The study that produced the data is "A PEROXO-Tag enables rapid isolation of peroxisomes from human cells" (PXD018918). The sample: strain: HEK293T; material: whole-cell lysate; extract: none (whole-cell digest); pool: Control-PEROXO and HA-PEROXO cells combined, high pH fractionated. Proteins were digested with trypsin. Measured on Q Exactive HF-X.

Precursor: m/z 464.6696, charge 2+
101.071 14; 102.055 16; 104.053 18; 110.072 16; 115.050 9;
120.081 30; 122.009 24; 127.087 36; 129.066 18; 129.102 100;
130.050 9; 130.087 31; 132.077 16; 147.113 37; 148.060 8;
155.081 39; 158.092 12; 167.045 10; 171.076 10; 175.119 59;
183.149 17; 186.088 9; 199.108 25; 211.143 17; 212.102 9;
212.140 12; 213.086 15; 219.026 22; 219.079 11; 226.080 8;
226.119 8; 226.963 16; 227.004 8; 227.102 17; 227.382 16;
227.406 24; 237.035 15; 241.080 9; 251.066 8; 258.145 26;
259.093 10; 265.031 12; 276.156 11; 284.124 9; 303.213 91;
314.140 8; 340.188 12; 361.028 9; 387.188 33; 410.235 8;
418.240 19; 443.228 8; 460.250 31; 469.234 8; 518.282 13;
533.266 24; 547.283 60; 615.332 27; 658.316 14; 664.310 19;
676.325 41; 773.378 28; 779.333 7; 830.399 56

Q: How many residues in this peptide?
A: The peptide is 7 residues long.

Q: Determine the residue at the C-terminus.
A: Residue: arginine (R).

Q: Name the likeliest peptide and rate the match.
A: C[Methylthio]DMDDKR [99%]

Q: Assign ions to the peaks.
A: 175.119 -> y1 | 303.213 -> y2 | 418.240 -> y3 | 533.266 -> y4 | 664.310 -> y5 | 779.333 -> y6 | 265.031 -> b2 | 158.092 -> y1-NH3 | 122.009 -> a1 | 237.035 -> a2 | 104.053 -> immonium M

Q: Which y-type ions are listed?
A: y1, y2, y3, y4, y5 and y6.